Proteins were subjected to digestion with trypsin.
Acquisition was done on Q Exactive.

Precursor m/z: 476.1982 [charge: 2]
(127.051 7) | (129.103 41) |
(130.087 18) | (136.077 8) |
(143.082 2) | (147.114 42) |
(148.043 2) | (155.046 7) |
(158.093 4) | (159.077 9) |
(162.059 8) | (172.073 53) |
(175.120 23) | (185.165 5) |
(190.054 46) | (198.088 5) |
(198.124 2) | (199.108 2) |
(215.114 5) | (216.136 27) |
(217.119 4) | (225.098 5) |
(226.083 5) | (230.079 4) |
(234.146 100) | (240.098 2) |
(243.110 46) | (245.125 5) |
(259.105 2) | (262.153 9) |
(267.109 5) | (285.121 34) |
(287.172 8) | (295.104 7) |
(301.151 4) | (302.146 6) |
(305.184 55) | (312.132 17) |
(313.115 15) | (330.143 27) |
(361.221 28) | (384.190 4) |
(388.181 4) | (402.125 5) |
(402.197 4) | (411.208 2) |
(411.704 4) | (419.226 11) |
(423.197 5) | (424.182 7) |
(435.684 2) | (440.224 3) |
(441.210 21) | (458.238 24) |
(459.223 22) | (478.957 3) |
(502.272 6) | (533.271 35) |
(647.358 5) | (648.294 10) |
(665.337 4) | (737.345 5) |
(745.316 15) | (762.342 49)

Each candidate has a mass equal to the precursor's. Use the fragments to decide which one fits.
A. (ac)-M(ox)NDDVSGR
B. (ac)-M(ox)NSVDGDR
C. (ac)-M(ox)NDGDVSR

(ac)-M(ox)NDGDVSR (C).

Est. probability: 0.99
Fragment annotation:
* 762.342 = y7
* 190.054 = b1
* 533.271 = y5
* 361.221 = y3
* 458.238 = y4-H2O
* 175.120 = y1
* 459.223 = y4-NH3
* 745.316 = y7-NH3
* 648.294 = y6
* 262.153 = y2
* 162.059 = a1
* 245.125 = y2-NH3
* 402.125 = int(NDGD)
* 158.093 = y1-NH3
* 240.098 = b2-CH4SO